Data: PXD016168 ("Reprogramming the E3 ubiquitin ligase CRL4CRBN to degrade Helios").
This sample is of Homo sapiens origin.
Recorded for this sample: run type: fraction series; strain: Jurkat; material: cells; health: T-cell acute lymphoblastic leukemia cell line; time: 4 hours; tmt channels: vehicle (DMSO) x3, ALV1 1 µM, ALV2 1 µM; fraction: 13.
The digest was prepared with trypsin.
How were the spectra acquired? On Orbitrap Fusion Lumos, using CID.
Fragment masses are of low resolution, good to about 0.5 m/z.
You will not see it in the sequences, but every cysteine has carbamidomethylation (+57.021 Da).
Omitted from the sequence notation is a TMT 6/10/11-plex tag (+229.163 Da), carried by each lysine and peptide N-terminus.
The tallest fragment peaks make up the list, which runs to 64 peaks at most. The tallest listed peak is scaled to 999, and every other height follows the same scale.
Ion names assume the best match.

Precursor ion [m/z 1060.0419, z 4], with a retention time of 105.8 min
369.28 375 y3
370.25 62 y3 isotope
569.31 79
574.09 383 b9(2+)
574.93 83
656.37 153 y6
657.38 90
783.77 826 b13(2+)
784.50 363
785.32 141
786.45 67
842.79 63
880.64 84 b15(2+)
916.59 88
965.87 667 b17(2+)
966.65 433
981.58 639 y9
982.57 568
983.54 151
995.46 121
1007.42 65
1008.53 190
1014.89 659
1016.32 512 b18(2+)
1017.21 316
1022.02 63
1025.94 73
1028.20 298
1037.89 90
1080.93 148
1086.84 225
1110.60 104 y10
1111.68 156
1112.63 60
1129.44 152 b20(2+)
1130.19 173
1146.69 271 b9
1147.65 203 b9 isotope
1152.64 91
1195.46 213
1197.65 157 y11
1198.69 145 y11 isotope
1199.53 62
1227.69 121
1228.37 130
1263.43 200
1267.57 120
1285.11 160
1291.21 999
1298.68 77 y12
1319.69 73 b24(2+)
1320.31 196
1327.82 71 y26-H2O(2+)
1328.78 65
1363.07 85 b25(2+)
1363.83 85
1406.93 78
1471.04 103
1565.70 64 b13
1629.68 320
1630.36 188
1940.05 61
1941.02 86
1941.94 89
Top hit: GGPQPQHSQPPPQPPAVTPEPVALSSQTSEPVESEAPPR
Match probability: 90%
Monoisotopic mass: 4236.1290 Da
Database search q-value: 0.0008
From protein: Large proline-rich protein BAG6 (BAG6, P46379)
Location: 193-231
Measured neutral mass: 4236.138 Da